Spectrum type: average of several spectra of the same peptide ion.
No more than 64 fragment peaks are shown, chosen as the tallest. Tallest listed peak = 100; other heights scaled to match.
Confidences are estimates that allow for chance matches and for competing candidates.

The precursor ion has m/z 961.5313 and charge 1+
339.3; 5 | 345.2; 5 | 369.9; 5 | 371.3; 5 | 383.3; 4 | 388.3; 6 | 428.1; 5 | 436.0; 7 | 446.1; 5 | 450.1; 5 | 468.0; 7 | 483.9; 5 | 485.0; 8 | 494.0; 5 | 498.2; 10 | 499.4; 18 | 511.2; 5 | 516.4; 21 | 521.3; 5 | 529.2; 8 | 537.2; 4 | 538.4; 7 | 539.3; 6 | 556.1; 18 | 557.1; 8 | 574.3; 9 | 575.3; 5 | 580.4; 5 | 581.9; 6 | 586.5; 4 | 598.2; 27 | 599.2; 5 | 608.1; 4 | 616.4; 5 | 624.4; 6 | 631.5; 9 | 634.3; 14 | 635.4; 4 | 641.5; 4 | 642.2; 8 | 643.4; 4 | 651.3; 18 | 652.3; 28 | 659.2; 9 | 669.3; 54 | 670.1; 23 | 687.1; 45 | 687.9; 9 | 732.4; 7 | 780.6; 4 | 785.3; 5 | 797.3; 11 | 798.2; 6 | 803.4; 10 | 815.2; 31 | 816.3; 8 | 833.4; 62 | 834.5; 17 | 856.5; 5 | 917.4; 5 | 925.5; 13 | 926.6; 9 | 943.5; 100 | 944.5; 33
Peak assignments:
516.4 → y4
556.1 → b6-18
557.1 → b6-18 13C
574.3 → b6
631.5 → y5
659.2 → a7
669.3 → b7-18
687.1 → b7
687.9 → b7 13C
797.3 → b8-18
798.2 → b8-18 13C
803.4 → y7
815.2 → b8
816.3 → b8 13C
943.5 → prec-18
ID: ASATDQLKK, probability 0.99
Modified residues: none; Elemental formula: C40H72N12O15; Share of listed intensity explained: 43%; Bond coverage: 6 of 8; Protein: ATP synthase subunit b (atpF, P0ABA0); Position in protein: 59-67; Organism: Escherichia coli

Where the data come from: organism=Escherichia coli. Peptide fragmentation: CID. The fragment scans are low resolution (about ±0.5 m/z).